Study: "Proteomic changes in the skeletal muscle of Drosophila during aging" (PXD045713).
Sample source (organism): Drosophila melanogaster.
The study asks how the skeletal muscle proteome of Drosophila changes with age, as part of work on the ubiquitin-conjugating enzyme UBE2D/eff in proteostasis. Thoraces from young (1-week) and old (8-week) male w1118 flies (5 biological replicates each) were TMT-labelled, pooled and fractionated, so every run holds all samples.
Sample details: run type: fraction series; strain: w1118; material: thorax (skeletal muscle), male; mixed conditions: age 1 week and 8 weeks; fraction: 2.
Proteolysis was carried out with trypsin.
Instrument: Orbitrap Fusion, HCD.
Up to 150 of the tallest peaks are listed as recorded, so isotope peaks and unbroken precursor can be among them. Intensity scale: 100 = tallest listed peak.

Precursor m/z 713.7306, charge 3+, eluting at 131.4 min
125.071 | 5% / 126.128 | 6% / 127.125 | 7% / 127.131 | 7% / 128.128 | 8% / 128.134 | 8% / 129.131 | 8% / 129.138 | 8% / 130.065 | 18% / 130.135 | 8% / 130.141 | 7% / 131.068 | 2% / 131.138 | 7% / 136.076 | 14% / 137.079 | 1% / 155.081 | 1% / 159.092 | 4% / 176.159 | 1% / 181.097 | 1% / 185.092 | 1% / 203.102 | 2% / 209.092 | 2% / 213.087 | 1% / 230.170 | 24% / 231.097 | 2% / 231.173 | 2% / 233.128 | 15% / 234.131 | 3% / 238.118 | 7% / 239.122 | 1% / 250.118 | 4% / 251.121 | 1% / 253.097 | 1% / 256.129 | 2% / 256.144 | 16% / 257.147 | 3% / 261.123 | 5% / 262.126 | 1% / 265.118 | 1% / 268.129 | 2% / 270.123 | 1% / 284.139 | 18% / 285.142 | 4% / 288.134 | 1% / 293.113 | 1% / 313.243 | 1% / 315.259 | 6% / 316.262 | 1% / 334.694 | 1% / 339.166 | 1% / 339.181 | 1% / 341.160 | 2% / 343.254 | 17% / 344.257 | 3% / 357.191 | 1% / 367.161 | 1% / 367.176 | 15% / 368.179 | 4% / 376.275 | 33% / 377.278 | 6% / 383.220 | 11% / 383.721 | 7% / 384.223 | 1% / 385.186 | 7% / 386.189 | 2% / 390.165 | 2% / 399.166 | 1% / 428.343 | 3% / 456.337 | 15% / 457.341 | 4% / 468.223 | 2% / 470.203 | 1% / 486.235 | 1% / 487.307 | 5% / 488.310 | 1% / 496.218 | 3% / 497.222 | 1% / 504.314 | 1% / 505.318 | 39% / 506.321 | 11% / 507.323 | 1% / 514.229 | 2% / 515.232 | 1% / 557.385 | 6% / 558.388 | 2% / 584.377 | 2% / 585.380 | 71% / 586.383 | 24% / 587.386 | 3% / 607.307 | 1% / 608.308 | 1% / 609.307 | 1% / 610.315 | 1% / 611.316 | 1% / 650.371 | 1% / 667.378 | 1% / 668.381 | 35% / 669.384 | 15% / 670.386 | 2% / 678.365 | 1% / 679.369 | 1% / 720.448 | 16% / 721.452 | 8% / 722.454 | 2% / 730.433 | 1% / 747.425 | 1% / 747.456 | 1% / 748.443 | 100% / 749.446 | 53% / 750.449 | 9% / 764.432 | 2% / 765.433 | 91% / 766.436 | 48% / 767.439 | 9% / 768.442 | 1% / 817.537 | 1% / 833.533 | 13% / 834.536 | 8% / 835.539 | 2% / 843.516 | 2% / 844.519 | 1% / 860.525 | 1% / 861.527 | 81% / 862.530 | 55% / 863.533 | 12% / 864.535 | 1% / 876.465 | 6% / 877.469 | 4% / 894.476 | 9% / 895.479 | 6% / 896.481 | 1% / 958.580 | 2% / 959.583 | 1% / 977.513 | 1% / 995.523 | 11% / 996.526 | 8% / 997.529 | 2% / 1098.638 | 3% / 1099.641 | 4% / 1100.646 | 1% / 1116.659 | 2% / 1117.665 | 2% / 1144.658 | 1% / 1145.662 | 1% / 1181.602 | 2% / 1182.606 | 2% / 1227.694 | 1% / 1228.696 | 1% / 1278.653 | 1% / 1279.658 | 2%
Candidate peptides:
  [TMT6plex]-LIEYLPWTEPYEK[TMT6plex], high
PTMs: a TMT 6/10/11-plex tag on the N-terminus and a TMT 6/10/11-plex tag on K13 | Chemical formula: C98[13C]8H157N17[15N]2O27 | Error: -0.3 ppm | Intensity explained: 93% | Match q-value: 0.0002 | Residues the ladder does not order: none
Peak assignments: 126.128 = reporter ion; 127.125 = reporter ion; 127.131 = reporter ion; 128.128 = reporter ion; 128.134 = reporter ion; 129.131 = reporter ion; 129.138 = reporter ion; 130.135 = reporter ion; 130.141 = reporter ion; 131.138 = reporter ion; 136.076 = Imm-Y; 137.079 = Imm-Y+i; 159.092 = Imm-W; 203.102 = int(TE-CO); 213.087 = int(TE-H2O); 230.170 = intact tag; 231.097 = int(TE); 231.173 = intact tag+i; 233.128 = int(PY-CO); 234.131 = int(PY-CO)+i; 256.144 = int(PW-CO); 257.147 = int(PW-CO)+i; 261.123 = int(PY); 262.126 = int(PY)+i; 265.118 = int(EY-CO); 270.123 = int(WT-H2O); 284.139 = int(PW); 285.142 = int(PW)+i; 288.134 = int(WT); 293.113 = int(EY); 315.259 = a1; 316.262 = a1+i; 334.694 = y3²⁺; 343.254 = b1; 344.257 = b1+i; 367.176 = int(PWT-H2O); 368.179 = int(PWT-H2O)+i; 376.275 = y1; 377.278 = y1+i; 383.220 = y4²⁺; 383.721 = y4²⁺+i; 384.223 = y4²⁺+2i; 385.186 = int(PWT); 386.189 = int(PWT)+i; 390.165 = int(EPY); 428.343 = a2; 456.337 = b2; 457.341 = b2+i; 487.307 = y2-H2O; 488.310 = y2-H2O+i; 505.318 = y2; 506.321 = y2+i; 507.323 = y2+2i; 514.229 = int(PWTE); 515.232 = int(PWTE)+i; 557.385 = a3; 558.388 = a3+i; 585.380 = b3; 586.383 = b3+i; 587.386 = b3+2i; 650.371 = y3-H2O; 668.381 = y3; 669.384 = y3+i; 670.386 = y3+2i; 720.448 = a4; 721.452 = a4+i; 722.454 = a4+2i; 730.433 = b4-H2O; 747.425 = y4-H2O; 748.443 = b4; 749.446 = b4+i; 750.449 = b4+2i; 765.433 = y4; 766.436 = y4+i; 767.439 = y4+2i; 768.442 = y4+3i; 833.533 = a5; 834.536 = a5+i; 835.539 = a5+2i; 843.516 = b5-H2O; 844.519 = b5-H2O+i; 861.527 = b5; 862.530 = b5+i; 863.533 = b5+2i; 864.535 = b5+3i; 876.465 = y5-H2O; 877.469 = y5-H2O+i; 894.476 = y5; 895.479 = y5+i; 896.481 = y5+2i; 958.580 = b6; 959.583 = b6+i; 977.513 = y6-H2O; 995.523 = y6; 996.526 = y6+i; 997.529 = y6+2i; 1116.659 = a7; 1117.665 = a7+i; 1144.658 = b7; 1145.662 = b7+i; 1181.602 = y7; 1182.606 = y7+i; 1227.694 = b8-H2O; 1228.696 = b8-H2O+i; 1278.653 = y8; 1279.658 = y8+i